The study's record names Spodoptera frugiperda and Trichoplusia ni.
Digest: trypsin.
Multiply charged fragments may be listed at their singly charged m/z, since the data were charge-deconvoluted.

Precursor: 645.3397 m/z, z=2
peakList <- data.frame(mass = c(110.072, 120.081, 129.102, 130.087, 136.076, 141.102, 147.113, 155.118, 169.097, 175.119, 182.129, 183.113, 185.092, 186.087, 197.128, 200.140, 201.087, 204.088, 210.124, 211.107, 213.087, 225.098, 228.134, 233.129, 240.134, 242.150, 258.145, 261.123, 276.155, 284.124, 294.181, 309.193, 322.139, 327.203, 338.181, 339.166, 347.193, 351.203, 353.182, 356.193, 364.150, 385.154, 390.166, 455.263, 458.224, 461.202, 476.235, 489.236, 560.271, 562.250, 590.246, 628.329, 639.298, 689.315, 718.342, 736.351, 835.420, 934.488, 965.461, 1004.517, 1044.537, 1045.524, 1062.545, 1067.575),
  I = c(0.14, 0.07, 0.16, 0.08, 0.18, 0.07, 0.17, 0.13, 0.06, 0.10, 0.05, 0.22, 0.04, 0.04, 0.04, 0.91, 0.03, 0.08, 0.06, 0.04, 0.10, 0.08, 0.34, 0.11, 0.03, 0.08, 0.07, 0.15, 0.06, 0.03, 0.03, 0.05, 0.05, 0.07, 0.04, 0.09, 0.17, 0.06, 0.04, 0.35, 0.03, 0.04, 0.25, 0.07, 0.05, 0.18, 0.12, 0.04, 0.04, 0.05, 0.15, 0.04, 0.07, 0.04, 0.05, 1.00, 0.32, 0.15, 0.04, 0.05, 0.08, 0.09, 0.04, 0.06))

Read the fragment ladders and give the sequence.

Charge 2+ and m/z 645.3397 put the neutral mass of the precursor at 1288.665 Da.

y fragments, read from the C-terminus, starting with one water and one proton (19.018):
y1 147.113: +128.095 = K
y2 276.155: +129.042 = E
y3 347.193: +71.038 = A
y4 476.235: +129.042 = E
y5 639.298: +163.063 = Y
y6 736.351: +97.053 = P
y7 835.420: +99.069 = V
y8 934.488: +99.068 = V
y9 1062.545: +128.057 = Q
From the end of the y ladder to the whole peptide (MH+): 227.13 = a gap (could be A + R, or L/I + N, or Q + V, in either order)

b fragments, read from the N-terminus, starting with one proton (1.007):
b2 228.134: +227.127 = a gap (could be A + R, or L/I + N, or Q + V, in either order)
b3 356.193: +128.059 = Q
b4 455.263: +99.070 = V

Reading, N- to C-terminus: <227.127>QVVPYEAEK (unresolved stretches are given as masses).

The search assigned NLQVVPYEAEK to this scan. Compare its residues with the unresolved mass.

Gap 227.127 -> NL (227.127)
The whole peptide comes to 1288.666 Da, against 1288.665 measured.

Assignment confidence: 99%
Peak labels: 736.351 is y6, 200.140 is a2, 356.193 is b3, 228.134 is b2, 835.420 is y7, 390.166 is int(PYE), 461.202 is int(PYEA), 136.076 is imm. Y, 347.193 is y3, 147.113 is y1, 129.102 is y1-H2O, 261.123 is int(PY), 590.246 is int(PYEAE), 934.488 is y8, 476.235 is y4, 233.129 is int(PY-CO), 1045.524 is y9-NH3, 339.166 is b3-NH3, 130.087 is y1-NH3, 242.150 is int(LQ), 1044.537 is y9-H2O, 455.263 is b4, 258.145 is y2-H2O, 639.298 is y5, 327.203 is int(QVV), 276.155 is y2, 210.124 is b2-H2O, 458.224 is y4-H2O, 718.342 is y6-H2O, 1062.545 is y9, 489.236 is int(VPYE), 338.181 is b3-H2O, 211.107 is b2-NH3, 197.128 is int(VP), 201.087 is int(EA), 364.150 is int(YEA)